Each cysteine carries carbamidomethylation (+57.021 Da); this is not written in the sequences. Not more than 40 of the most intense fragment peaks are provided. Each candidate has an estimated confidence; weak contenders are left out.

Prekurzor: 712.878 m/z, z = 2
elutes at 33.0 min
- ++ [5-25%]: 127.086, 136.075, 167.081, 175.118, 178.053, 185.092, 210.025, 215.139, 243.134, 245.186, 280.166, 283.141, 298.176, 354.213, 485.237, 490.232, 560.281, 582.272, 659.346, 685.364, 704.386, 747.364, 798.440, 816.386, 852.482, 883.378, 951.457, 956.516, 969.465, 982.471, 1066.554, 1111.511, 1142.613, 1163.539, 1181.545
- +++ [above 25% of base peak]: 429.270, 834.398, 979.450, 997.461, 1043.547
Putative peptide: GPQVSSALNLDTSK[+8.0142]
Confidence: 0.85
PTMs: a heavy SILAC label on K14
Backbone bonds with an ion: 5 of 13
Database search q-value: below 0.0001
Protein match: Neuroblast differentiation-associated protein AHNAK (AHNAK, Q09666)
Order not shown by the fragments: G1-Q3, S6-A7, N9-K14
Fragment annotation: 1043.547 y10 | 1142.613 y11 | 956.516 y9 | 283.141 b3 | 685.364 y6 | 798.440 y7 | 127.086 a2

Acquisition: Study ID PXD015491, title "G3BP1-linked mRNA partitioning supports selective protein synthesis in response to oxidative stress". organism=Homo sapiens. The sample: strain: PC-3; material: cells; extract: streptavidin pull-down of APEX-biotinylated proteins; silac mix: light empty-vector APEX control and heavy APEX-G3BP1. Digestion of the proteins employed trypsin. Instrument: Orbitrap Fusion Lumos; fragmentation: HCD.